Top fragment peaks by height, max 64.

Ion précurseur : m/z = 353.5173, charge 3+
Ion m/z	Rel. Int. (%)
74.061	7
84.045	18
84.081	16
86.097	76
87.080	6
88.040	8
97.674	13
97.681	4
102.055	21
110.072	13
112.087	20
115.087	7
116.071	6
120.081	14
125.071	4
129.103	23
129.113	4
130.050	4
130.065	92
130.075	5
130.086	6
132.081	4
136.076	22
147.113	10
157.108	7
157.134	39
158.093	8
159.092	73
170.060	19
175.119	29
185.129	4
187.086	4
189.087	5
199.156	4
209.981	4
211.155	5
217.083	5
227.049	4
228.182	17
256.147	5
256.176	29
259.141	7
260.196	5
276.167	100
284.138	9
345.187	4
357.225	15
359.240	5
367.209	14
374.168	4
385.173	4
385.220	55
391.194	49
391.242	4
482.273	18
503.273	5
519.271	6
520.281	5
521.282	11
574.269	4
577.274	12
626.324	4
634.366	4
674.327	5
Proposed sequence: RVEPWDTR
Conf.: 99%
Also possible: none in contention
PTMs: none
Chemical formula: C46H71N15O14
Error: -0.4 ppm
Explained intensity: 55%
Cleavages seen: 6 of 7
Source protein: Uncharacterized protein (LtaPh_2830000, A0A640KL84)
Measured neutral mass: 1057.530 Da
Order not fixed by the main ion series: R1-V2
Peak labels:
175.119,y1
276.167,y2
391.194,y3
577.274,y4
674.327,y5
256.176,b2
385.220,b3
482.273,b4
157.108,y1-H2O
158.093,y1-NH3
259.141,y2-NH3
130.075,y2-NH3++
374.168,y3-NH3
120.081,b2-NH3++
367.209,b3-H2O
129.113,a1
228.182,a2
357.225,a3
189.087,internal DT-CO
217.083,internal DT
256.147,internal PW-CO
284.138,internal PW
74.061,T immonium
84.045,E-H2O immonium
88.040,D immonium
102.055,E immonium
112.087,R-NH3 immonium
159.092,W immonium

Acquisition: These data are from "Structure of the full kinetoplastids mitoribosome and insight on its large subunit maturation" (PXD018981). The study's record names Leishmania tarentolae and Trypanosoma cruzi cruzi. The enzyme used for digestion was trypsin. Spectra were acquired by HCD fragmentation; the instrument was Q Exactive.